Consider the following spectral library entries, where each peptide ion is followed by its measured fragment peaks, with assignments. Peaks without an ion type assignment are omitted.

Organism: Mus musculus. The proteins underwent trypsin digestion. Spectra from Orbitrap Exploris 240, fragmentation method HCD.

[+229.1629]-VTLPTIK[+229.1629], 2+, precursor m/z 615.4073
901.577 : 234 (y6)
854.541 : 53 (b6)
836.531 : 25 (b6-H2O)
826.546 : 40 (a6)
800.531 : 135 (y5)
741.458 : 100 (b5)
723.450 : 27 (b5-H2O)
713.464 : 25 (a5)
687.449 : 999 (y4)
669.440 : 45 (y4-H2O)
606.402 : 27 (precursor-H2O²⁺)
590.399 : 86 (y3)
543.362 : 345 (b3)
525.352 : 73 (b3-H2O)
515.368 : 139 (a3)
489.353 : 147 (y2)
430.280 : 440 (b2)
412.270 : 50 (b2-H2O)
402.285 : 47 (a2)
376.270 : 268 (y1)
329.233 : 265 (b1)
301.239 : 199 (a1)
230.166 : 503 (tag ion)
199.105 : 28 (internal-PT)
How sure: 99%

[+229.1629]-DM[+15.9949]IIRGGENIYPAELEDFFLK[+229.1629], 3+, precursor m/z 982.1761
1437.753 : 498 (y10)
1167.612 : 182 (b9-CH4SO)
1140.630 : 300 (y7)
1027.546 : 503 (y6)
960.839 : 180 (precursor-CH4SO³⁺)
898.507 : 506 (y5)
783.482 : 999 (y4)
754.378 : 218 (b11²⁺)
673.352 : 244 (b10²⁺ M+1)
672.850 : 174 (b10²⁺)
655.280 : 318 (internal-PAELED)
636.420 : 443 (y3)
616.307 : 412 (b9²⁺)
489.352 : 664 (y2)
376.270 : 921 (y1)
345.192 : 197 (b1)
317.197 : 181 (a1)
298.135 : 296 (internal-PAE)
230.166 : 562 (tag ion)
136.074 : 462 (imm Y)
120.079 : 257 (imm F)
How sure: 99%

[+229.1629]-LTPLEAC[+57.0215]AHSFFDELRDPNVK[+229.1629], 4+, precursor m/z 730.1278
1085.568 : 307 (b8)
1057.574 : 79 (a8)
1032.493 : 68 (y15²⁺)
1014.533 : 278 (b7)
986.538 : 103 (a7)
952.481 : 102 (y14²⁺)
916.963 : 250 (y13²⁺)
854.504 : 346 (b6)
848.435 : 675 (y12²⁺)
804.919 : 300 (y11²⁺)
801.454 : 110 (y5)
783.469 : 503 (b5)
755.474 : 78 (a5)
686.429 : 669 (y4)
657.854 : 83 (y9²⁺)
655.333 : 79 (b10²⁺)
654.429 : 437 (b4)
646.328 : 65 (b10-H2O²⁺)
626.435 : 72 (a4)
611.817 : 76 (b9²⁺)
600.342 : 258 (y8²⁺)
589.378 : 63 (y3)
535.822 : 226 (y7²⁺)
475.337 : 85 (y2)
444.295 : 459 (b2)
376.270 : 184 (y1)
343.249 : 124 (b1)
230.167 : 252 (tag ion)
225.095 : 85 (internal-HS)
209.100 : 65 (internal-AH)
181.106 : 62 (internal-AH-CO)
133.041 : 222 (imm C(cam))
110.070 : 999 (imm H)
How sure: 99%